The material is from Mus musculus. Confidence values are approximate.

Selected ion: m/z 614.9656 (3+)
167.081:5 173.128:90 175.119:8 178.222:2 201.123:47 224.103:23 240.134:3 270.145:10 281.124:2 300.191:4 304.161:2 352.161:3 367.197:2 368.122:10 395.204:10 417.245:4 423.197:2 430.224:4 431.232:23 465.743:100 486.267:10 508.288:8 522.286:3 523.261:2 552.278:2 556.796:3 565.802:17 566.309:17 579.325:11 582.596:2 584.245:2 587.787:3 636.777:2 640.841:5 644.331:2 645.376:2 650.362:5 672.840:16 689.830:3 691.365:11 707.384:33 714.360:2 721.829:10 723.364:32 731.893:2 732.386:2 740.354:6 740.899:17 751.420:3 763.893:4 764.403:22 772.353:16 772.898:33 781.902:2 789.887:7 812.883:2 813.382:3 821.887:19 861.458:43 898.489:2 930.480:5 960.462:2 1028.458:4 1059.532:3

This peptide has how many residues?
15 residues in total.

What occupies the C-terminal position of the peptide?
Arginine, i.e. R.

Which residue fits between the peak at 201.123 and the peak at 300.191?
Here the gap is 99.068, a match for valine (V) with its residue mass of 99.068.

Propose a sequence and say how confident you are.
TVVTGIEM(+15.99)FHKS(+79.97)LER
Chance of being right: 99%
Also possible: none

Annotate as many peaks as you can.
175.119 = y1; 304.161 = y2; 417.245 = y3; 584.245 = y4; 636.777 = y9 2+; 721.829 = y11 2+; 772.353 = y12 2+; 821.887 = y13 2+; 201.123 = b2; 300.191 = b3; 486.267 = y4-H3PO4; 751.420 = y6-H3PO4; 898.489 = y7-H3PO4; 523.261 = y8-H3PO4 2+; 587.787 = y9-H3PO4 2+; 644.331 = y10-H3PO4 2+; 672.840 = y11-H3PO4 2+; 689.830 = y11-CH4SO 2+; 723.364 = y12-H3PO4 2+; 740.354 = y12-CH4SO 2+; 772.898 = y13-H3PO4 2+; 789.887 = y13-CH4SO 2+; 812.883 = y13-H2O 2+; 930.480 = b9-CH4SO; 173.128 = a2; 813.382 = y13-H2O 2+ isotope

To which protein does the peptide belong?
Elongation factor Tu, mitochondrial (Tufm, Q8BFR5), residues 301 to 315.